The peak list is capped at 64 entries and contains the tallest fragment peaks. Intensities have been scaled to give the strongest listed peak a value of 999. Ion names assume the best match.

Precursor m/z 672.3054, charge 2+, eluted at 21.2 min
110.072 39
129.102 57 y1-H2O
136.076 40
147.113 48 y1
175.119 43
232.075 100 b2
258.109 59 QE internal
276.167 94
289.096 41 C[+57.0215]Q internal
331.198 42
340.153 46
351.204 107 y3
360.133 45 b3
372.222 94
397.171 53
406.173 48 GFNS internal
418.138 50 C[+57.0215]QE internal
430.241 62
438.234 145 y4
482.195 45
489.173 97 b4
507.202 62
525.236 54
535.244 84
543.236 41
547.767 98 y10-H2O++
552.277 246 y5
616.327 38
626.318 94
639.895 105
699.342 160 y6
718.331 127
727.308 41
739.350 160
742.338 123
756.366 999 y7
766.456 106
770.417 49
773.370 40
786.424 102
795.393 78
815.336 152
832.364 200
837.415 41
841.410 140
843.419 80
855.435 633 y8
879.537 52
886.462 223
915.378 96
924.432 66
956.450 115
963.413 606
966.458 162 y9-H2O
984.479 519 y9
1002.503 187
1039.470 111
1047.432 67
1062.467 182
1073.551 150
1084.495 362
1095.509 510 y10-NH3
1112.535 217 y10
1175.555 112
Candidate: AC[+57.0215]QEVGFNSFGK
Reliability: almost certain
Modified residues: carbamidomethylation on C2
Theoretical neutral mass: 1342.5976 Da
Precursor error: -1.0 ppm
Bonds covered: 9 of 11
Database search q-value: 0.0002
Source protein: Tetrahydrofolate dehydrogenase/cyclohydrolase (A6XGU7)
Order not fixed by the main ion series: A1-C2, F10-G11

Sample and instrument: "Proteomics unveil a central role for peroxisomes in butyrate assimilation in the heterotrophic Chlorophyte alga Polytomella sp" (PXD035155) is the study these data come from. The sample was obtained from Polytomella sp. SAG 198.80. Experimental condition: strain: SAG 198.80; material: cells; medium: HAP medium with acetate (1 gC/L); time: exponential growth phase. The protease used was trypsin. Mass spectrometer used: Q Exactive HF.